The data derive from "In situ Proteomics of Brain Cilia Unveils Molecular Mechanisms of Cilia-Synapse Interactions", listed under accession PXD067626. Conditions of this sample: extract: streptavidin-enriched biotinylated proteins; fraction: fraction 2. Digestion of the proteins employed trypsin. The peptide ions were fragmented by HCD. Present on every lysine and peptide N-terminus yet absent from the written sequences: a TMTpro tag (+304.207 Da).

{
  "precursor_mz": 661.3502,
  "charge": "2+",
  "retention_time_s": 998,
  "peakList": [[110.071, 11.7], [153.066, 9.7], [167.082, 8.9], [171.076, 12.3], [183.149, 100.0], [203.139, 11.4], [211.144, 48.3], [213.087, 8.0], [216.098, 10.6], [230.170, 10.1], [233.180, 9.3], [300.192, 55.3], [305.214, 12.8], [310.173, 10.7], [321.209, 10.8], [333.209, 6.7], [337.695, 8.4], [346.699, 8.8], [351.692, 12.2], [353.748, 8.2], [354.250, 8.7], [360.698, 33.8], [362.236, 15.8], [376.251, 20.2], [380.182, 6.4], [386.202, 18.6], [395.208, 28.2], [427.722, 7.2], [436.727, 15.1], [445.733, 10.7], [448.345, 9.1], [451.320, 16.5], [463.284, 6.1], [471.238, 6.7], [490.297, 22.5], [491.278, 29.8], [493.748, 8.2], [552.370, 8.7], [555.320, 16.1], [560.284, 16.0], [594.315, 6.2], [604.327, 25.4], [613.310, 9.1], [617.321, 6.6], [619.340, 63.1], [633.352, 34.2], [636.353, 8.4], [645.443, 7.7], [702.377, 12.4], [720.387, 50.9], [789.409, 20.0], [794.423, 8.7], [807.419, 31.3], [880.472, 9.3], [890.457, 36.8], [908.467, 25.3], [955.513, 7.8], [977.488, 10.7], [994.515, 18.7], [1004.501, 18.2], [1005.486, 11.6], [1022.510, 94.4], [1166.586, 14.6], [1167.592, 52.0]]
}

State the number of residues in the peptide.
10 residues.

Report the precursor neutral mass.
With 1.00728 as the proton mass, (m/z − 1.00728) × 2 = 1320.686 Da.

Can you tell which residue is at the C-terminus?
Alanine, written A.

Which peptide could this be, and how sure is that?
GQETSTNPIA (prob. 0.99)

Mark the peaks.
- 1022.510: b7
- 619.340: b3
- 300.192: y3
- 720.387: b4
- 890.457: b6-18
- 807.419: b5
- 908.467: b6
- 490.297: b2
- 789.409: b5-18
- 994.515: a7
- 1004.501: b7-18
- 362.236: b1
- 305.214: tag ion
- 702.377: b4-18
- 1005.486: b7-17
- 203.139: y2
- 880.472: a6

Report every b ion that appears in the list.
b1, b2, b3, b4, b5, b6 and b7.

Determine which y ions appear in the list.
y2 and y3.

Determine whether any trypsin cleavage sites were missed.
No, none.

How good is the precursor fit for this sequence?
The m/z should be 661.3496 in theory, so the error is +0.9 ppm.